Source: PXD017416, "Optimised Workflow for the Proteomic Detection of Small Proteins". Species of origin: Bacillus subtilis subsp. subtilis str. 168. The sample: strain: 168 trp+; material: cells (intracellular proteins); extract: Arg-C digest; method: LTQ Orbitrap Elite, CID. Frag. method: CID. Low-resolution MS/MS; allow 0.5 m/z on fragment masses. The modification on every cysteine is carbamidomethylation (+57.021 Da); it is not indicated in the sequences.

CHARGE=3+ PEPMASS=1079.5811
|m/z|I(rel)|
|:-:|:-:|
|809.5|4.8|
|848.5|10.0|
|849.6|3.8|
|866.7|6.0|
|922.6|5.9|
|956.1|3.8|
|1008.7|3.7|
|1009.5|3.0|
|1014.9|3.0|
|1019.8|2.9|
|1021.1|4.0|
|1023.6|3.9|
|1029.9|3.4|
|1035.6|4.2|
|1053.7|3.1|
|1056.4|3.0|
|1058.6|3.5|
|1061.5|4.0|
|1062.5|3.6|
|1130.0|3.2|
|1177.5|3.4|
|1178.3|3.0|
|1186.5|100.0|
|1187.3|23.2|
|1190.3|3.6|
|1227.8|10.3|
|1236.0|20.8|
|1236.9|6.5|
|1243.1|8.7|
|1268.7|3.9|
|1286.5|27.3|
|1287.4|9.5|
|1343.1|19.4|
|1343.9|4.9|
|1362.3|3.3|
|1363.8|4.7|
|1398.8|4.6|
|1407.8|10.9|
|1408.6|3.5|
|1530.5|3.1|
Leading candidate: GLGPVELTVPYAEPTLHVLTNILGFTEISR [0.90]
Mods: none | Precursor mass error: -8.6 ppm | Cleavages seen: 9 of 29 | Protein: Putative ring-cleaving dioxygenase MhqA (mhqA, O34689) | Species: Bacillus subtilis | Observed mass: 3235.721 Da | Stretches of unproven order: G1-E6, P10-E13, P14-V18, L19-I22, F25-R30
Assignments: 1186.5: y21++, 1286.5: y23++, 1236.0: y22++, 1343.1: y24++, 1243.1: b24++, 866.7: b9, 922.6: y8, 809.5: y7, 1363.8: y12, 956.1: y17++